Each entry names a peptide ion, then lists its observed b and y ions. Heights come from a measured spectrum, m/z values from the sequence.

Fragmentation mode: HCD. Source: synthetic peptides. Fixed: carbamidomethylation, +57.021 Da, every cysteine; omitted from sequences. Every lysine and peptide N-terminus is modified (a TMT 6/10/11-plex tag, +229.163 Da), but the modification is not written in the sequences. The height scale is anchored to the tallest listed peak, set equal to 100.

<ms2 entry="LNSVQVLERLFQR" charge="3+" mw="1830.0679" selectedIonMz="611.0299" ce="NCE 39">
<mz_values>175.1190 343.2543 360.2192 450.2459 457.2972 544.3292 563.3300 634.8798 643.3976 744.9177 764.9561 771.4562 828.9854 870.5247</mz_values>
<intensity_values>100.0 25.0 50.0 12.5 25.0 75.0 25.0 25.0 50.0 25.0 12.5 37.5 25.0 12.5</intensity_values>
<annotation>"y1" "b1" "y5^2+" "y3" "b2" "b3" "y4" "b9^2+" "b4" "y12^2+" "b11^2+" "b5" "b12^2+" "b6"</annotation>
</ms2>

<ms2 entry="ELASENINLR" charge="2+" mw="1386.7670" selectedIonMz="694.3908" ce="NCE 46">
<mz_values>175.1190 288.2030 359.2128 402.2459 472.2969 515.3300 543.3340 629.3729 630.3660 758.4155 759.4086 845.4476 873.4515 916.4847 986.5356 1029.5687</mz_values>
<intensity_values>80.0 18.0 100.0 11.0 60.0 15.0 64.0 19.0 48.0 7.0 50.0 18.0 41.0 6.0 2.0 8.0</intensity_values>
<annotation>"y1" "y2" "b1" "y3" "b2" "y4" "b3" "y5" "b4" "y6" "b5" "y7" "b6" "y8" "b7" "y9"</annotation>
</ms2>

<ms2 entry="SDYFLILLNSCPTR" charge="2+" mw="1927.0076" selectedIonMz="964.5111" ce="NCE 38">
<mz_values>175.1190 317.2022 373.2194 432.2292 533.2501 595.2925 620.2820 734.3250 742.3609 847.4091 855.4450 960.4931 968.5291 1073.5771 1081.6132 1186.6613 1194.6971 1308.7401 1333.7296 1496.7930 1611.8199 1753.9032</mz_values>
<intensity_values>24.0 17.0 17.0 100.0 7.0 28.0 7.0 8.0 35.0 11.0 40.0 15.0 24.0 10.0 11.0 8.0 3.0 1.0 6.0 8.0 2.0 1.0</intensity_values>
<annotation>"y1" "b1" "y3" "b2" "y4" "b3" "y5" "y6" "b4" "y7" "b5" "y8" "b6" "y9" "b7" "y10" "b8" "b9" "y11" "y12" "y13" "b13"</annotation>
</ms2>

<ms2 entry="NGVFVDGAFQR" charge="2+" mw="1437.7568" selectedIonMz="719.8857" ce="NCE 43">
<mz_values>175.1190 303.1775 344.2131 401.2346 450.2459 500.3030 521.2831 578.3045 647.3714 693.3315 746.4398 792.3999 861.4668 918.4882 939.4683 989.5254 1095.5582 1264.6523</mz_values>
<intensity_values>67.0 10.0 34.0 53.0 5.0 60.0 4.0 100.0 42.0 5.0 5.0 2.0 15.0 13.0 4.0 3.0 2.0 2.0</intensity_values>
<annotation>"y1" "y2" "b1" "b2" "y3" "b3" "y4" "y5" "b4" "y6" "b5" "y7" "b6" "b7" "y8" "b8" "y10" "b10"</annotation>
</ms2>

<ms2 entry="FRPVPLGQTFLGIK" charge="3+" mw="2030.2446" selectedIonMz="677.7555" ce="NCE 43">
<mz_values>267.1735 315.6999 365.2341 376.2757 377.2386 413.7605 470.3025 489.3598 498.8132 533.3397 546.3813 562.8425 613.3664 659.4653 686.9006 729.4609 743.4426 771.9533 806.5338 907.5814 939.5977 996.6192 1124.6777 1225.7255 1372.7938</mz_values>
<intensity_values>5.0 2.0 9.0 82.0 4.0 15.0 8.0 22.0 17.0 10.0 100.0 48.0 33.0 44.0 10.0 10.0 5.0 5.0 19.0 7.0 9.0 13.0 6.0 4.0 2.0</intensity_values>
<annotation>"b2^2+" "b3^2+" "b4^2+" "y1" "b1" "b5^2+" "b6^2+" "y2" "b7^2+" "b2" "y3" "b8^2+" "b9^2+" "y4" "b10^2+" "b4" "b11^2+" "b12^2+" "y5" "y6" "b6" "b7" "b8" "b9" "b10"</annotation>
</ms2>

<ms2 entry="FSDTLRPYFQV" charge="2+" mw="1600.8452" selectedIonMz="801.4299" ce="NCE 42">
<mz_values>246.1448 377.2386 393.2133 464.2707 475.2689 556.2766 579.2976 605.3269 653.3293 680.3453 742.8904 793.4293 809.4304 922.5145 1023.5622 1225.6212</mz_values>
<intensity_values>8.0 34.0 9.0 16.0 19.0 6.0 100.0 6.0 20.0 74.0 6.0 30.0 9.0 8.0 47.0 20.0</intensity_values>
<annotation>"y2" "b1" "y3" "b2" "b6^2+" "y4" "b3" "b8^2+" "y5" "b4" "b10^2+" "b5" "y6" "y7" "y8" "y10"</annotation>
</ms2>

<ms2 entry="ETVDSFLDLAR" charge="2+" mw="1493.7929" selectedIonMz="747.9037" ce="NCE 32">
<mz_values>175.1190 246.1561 359.2401 460.2605 474.2671 559.3289 587.3511 674.3558 734.4196 761.3879 821.4516 908.4563 936.4785 1021.5403 1035.5470 1136.5946 1249.6514 1320.6885</mz_values>
<intensity_values>34.0 4.0 77.0 12.0 4.0 11.0 3.0 63.0 3.0 15.0 62.0 21.0 12.0 11.0 9.0 100.0 10.0 12.0</intensity_values>
<annotation>"y1" "y2" "y3" "b2" "y4" "b3" "y5" "b4" "y6" "b5" "y7" "b6" "y8" "b7" "y9" "y10" "b9" "b10"</annotation>
</ms2>